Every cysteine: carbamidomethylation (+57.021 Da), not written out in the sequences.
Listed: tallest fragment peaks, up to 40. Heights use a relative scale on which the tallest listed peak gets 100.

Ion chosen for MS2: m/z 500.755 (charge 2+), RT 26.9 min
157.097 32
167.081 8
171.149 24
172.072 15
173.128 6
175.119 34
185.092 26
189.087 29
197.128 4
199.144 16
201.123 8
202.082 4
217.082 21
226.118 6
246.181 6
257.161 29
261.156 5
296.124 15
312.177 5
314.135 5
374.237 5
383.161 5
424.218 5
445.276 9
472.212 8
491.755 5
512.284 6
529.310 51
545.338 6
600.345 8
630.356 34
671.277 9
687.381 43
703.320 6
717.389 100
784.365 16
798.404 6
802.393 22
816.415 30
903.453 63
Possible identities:
- PSESAPGTVR | strong, 90%
PTMs: none | Monoisotopic mass: 999.4985 Da | Matched intensity: 59%
Peak labels: a2 157.097 | b2-H2O 167.081 | internal TV-CO 173.128 | y1 175.119 | b2 185.092 | internal SE-CO 189.087 | internal TV 201.123 | internal SE 217.082 | internal APG 226.118 | y2-NH3 257.161 | b3-H2O 296.124 | b3 314.135 | b4-H2O 383.161 | p-H2O^2+ 491.755 | y5-NH3 512.284 | y5 529.310 | y6 600.345 | y7 687.381 | y8-H2O 798.404 | y8 816.415 | y9 903.453

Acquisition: Peptides were generated by digestion with trypsin. Spectra from Q Exactive.